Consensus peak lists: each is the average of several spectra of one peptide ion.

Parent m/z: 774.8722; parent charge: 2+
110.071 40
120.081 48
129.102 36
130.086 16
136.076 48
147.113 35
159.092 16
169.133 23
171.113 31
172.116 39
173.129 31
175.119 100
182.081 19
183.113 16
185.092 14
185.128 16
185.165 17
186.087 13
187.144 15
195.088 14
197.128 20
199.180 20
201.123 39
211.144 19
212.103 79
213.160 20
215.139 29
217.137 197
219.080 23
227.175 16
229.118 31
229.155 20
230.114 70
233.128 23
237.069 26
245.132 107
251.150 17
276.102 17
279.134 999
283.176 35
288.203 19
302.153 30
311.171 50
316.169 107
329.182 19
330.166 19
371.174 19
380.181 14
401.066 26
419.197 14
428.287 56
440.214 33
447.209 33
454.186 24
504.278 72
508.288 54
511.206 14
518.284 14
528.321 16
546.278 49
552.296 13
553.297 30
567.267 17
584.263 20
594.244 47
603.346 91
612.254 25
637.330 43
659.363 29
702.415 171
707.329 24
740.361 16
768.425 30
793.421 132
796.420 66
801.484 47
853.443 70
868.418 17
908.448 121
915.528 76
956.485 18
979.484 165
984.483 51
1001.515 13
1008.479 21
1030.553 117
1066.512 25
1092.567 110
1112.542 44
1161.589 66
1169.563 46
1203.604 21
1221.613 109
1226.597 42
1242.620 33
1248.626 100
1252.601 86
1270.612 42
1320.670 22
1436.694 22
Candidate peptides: {"MLAMVLHGMQGTPY": 0.99}
Mods: none | Molecular formula: C68H109N17O18S3 | Monoisotopic mass: 1547.7299 Da | Protein match: Trehalose-6-phosphate hydrolase (treC, P28904) | Residues whose order the peaks leave open: M1-L2
Fragment assignments:
279.13: y(2)
217.14: a(2)
316.17: b(3)
245.13: b(2)
1252.60: b(12)-18
853.44: b(8)
796.42: b(7)
984.48: b(9)
546.28: b(5)
136.08: Y immonium
1169.56: b(11)
1112.54: b(10)
1270.61: b(12)
110.07: H immonium
447.21: b(4)
1242.62: a(12)
768.43: a(7)
302.15: int(AMV)
659.36: b(6)
454.19: int(HGMQ)
182.08: y(1)
956.49: a(9)
518.28: a(5)
419.20: y(4)-18
380.18: y(3)

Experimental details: In terms of species, the sample is from Escherichia coli. Spectra were acquired by HCD fragmentation.